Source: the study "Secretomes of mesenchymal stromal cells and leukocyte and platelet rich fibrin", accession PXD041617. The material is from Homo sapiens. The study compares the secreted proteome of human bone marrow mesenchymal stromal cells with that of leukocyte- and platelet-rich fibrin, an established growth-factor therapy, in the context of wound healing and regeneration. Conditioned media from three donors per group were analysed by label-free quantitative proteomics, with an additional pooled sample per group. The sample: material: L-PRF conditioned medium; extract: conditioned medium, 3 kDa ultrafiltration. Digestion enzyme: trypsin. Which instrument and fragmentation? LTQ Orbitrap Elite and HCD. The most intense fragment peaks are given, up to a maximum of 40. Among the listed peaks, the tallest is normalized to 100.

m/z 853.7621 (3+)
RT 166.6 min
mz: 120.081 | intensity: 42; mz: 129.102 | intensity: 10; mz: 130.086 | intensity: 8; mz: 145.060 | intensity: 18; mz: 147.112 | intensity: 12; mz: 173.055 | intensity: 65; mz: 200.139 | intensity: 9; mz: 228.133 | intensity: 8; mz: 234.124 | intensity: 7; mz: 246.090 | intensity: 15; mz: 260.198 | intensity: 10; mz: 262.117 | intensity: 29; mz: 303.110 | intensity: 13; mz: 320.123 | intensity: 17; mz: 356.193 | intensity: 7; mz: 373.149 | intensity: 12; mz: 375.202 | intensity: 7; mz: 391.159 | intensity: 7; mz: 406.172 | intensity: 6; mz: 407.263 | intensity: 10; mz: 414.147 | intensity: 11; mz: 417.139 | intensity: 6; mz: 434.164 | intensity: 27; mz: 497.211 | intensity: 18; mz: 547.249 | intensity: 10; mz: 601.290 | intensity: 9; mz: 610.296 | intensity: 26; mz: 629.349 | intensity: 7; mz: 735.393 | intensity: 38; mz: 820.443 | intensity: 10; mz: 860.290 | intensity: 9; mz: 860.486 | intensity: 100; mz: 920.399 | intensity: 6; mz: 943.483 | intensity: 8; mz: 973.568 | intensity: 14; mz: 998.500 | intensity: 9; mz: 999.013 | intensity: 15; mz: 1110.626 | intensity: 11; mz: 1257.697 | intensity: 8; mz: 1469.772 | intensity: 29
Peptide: [Carbamyl]-EFNLQNMGLPDFHIPENLFLK
Conf.: 0.90
Modifications: carbamylation on the N-terminus
Precursor mass error: +0.7 ppm
Explained intensity: 90%
Bond coverage: 13 of 20
From protein: Apolipoprotein B-100 (APOB, P04114)
Residues: 1260-1280
Taxon: Homo sapiens
Observed mass: 2558.264 Da
Order not shown by the fragments: Q5-M7, G8-L9, P10-D11, P15-L18
Annotation:
mz,ion
860.486,y7
173.055,b1
120.081,imm. F
735.393,y12++
1469.772,y12
262.117,int. FN
434.164,b3
610.296,int. PDFHI
497.211,int. PDFH
145.060,a1
320.123,b2
246.090,int. NM
973.568,y8
303.110,int. NMG
147.112,y1
1110.626,y9
129.102,y1-H2O
260.198,y2
820.443,y14++
547.249,b4
407.263,y3
998.500,y17-NH3++
200.139,int. NL-CO
228.133,int. NL
1257.697,y10
130.086,y1-NH3
356.193,int. NLQ
375.202,int. FNL
234.124,int. FN-CO
629.349,y10++
920.399,b7
406.172,a3
417.139,b3-NH3